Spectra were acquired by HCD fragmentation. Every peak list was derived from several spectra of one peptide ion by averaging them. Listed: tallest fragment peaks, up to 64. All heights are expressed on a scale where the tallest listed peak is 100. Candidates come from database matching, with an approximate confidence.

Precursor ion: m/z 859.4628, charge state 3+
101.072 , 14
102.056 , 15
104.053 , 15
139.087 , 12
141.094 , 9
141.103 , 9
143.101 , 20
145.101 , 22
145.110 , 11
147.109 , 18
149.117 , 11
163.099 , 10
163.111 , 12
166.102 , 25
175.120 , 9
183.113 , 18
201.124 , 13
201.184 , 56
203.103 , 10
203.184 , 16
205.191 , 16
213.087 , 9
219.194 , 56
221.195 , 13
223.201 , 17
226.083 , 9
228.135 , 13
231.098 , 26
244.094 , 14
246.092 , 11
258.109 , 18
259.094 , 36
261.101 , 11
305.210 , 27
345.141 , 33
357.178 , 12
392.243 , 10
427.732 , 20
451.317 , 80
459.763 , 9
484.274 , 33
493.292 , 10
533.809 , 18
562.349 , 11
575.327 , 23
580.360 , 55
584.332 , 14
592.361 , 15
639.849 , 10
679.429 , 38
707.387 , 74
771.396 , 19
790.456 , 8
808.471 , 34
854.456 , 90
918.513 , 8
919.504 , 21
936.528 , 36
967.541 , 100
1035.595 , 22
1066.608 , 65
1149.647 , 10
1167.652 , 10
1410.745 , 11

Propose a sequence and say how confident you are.
(+304.21)-STVDFLVTENMVQEVEK(+304.21) (99%)

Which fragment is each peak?
967.541 → b6
854.456 → b5
451.317 → y1
707.387 → b4
1066.608 → b7
580.360 → y2
679.429 → y3
936.528 → y5
808.471 → y4
345.141 → int TEN
305.210 → tag ion
231.098 → int TE
1035.595 → y6
919.504 → y5-17
258.109 → int QE
183.113 → int TV-18
102.056 → imm(E)
592.361 → b3
104.053 → imm(M)
244.094 → int EN
101.072 → imm(Q)
201.124 → int TV
228.135 → int VQ
357.178 → int VQE
562.349 → y2-18
1410.745 → b10
246.092 → int NM
392.243 → b1
1167.652 → b8
1149.647 → b8-18
203.103 → int TE-28
493.292 → b2
459.763 → y5-18^2+
226.083 → int EN-18
213.087 → int TE-18
918.513 → y5-18
790.456 → y4-18

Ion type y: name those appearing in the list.
y1, y2, y3, y4, y5 and y6.

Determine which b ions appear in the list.
b1, b2, b3, b4, b5, b6, b7, b8 and b10.